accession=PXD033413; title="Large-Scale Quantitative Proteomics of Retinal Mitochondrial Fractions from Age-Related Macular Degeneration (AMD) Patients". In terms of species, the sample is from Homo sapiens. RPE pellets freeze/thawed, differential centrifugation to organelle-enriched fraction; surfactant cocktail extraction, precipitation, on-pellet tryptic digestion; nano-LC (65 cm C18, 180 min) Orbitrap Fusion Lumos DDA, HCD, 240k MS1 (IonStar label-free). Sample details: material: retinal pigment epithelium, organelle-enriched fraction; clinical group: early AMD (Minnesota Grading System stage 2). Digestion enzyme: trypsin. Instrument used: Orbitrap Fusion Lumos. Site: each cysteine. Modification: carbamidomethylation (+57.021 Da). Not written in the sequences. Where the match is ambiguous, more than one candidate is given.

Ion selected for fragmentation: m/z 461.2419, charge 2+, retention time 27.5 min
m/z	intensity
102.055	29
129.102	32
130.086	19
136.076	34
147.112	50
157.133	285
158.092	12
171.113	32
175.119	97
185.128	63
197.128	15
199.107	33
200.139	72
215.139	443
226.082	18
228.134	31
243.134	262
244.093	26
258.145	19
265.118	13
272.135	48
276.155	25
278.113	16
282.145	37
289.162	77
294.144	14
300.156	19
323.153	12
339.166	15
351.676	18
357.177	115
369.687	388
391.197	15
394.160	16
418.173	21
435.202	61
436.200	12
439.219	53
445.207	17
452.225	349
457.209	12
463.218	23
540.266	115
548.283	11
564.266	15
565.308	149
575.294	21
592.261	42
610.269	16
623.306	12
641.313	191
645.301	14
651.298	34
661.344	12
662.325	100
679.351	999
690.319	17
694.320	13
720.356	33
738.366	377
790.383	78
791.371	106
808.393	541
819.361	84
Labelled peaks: y1 = 175.119; y2 = 289.162; y3 = 452.225; y4 = 565.308; y5 = 679.351; y6 = 808.393; b2 = 243.134; b3 = 357.177; y1-NH3 = 158.092; y2-NH3 = 272.135; y3-NH3 = 435.202; y4-NH3 = 548.283; y5-NH3 = 662.325; y6-H2O = 790.383; y6-NH3 = 791.371; b3-H2O = 339.166; a2 = 215.139; int(NI-CO) = 200.139; int(EN-H2O) = 226.082; int(NI) = 228.134; int(EN) = 244.093; int(YN) = 278.113; int(NIY) = 391.197; imm E = 102.055; imm Y = 136.076
Proposed sequence: IENIYNR
Reliability: 99%
Modified residues: none
Monoisotopic mass: 920.4716 Da
Matched intensity: 62%
From protein: Long-chain-fatty-acid--CoA ligase 5 (ACSL5, Q9ULC5)
Position in protein: 558-564
Precursor neutral mass: 920.469 Da
Probably mixed in: ALPTTYEK/2 at m/z 461.75, with y1 = 147.112; b2 = 185.128; y2 = 276.155; y3 = 439.219; y4 = 540.266; y5 = 641.313; y6 = 738.366